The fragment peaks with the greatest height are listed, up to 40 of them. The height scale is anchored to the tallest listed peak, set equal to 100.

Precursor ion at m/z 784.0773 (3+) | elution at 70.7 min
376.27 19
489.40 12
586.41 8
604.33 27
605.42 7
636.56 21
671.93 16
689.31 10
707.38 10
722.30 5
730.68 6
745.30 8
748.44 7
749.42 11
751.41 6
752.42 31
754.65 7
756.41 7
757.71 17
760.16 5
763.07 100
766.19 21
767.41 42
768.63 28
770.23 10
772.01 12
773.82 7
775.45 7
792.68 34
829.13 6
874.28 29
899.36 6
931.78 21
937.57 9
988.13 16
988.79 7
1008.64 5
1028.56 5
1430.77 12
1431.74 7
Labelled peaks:
376.27,y1+
489.40,y2+
604.33,y3+
767.41,y4+
937.57,y5+
689.31,b4+
899.36,b6+
1028.56,b7+
636.56,b9++
671.93,b10++
707.38,b11++
792.68,b12++
874.28,b13++
931.78,b14++
988.13,b15++
586.41,y3-H2O+
749.42,y4-H2O+
773.82,y11-H2O++
605.42,y3+ M+1
Proposed sequence: [+229.1629]-SENEPIENEAAK[+42.0106]YDLK[+229.1629]
Probability: 0.99
Close rivals: none found
Modified residues: a TMT 6/10/11-plex tag on the N-terminus, acetylation on K12 and a TMT 6/10/11-plex tag on K16; Elemental formula: C97[13C]8H166N22[15N]2O36; Theoretical neutral mass: 2349.2106 Da; Explained intensity: 50%; Bonds covered: 10 of 15; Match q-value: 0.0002; Source protein: Succinate--CoA ligase [GDP-forming] subunit beta, mitochondrial (SUCLG2, Q96I99); Residues: 280-295; Stretches of unproven order: S1-E4, P5-I6, N8-E9

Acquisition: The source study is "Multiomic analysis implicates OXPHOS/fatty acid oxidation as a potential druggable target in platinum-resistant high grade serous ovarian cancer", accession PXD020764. Organism of origin: Homo sapiens. The sample: material: cells; health: high grade serous ovarian cancer; extract: acetyl-lysine peptide enrichment (acetylome); multiplexed conditions: cell line pairs (platinum-sensitive and resistant), carboplatin 8 h, 24 h or vehicle, plus bridge channel. Digestion was done with trypsin. Peptides were fragmented with CID and the spectra were recorded on Orbitrap Fusion. Fragment tolerance: 0.5 m/z.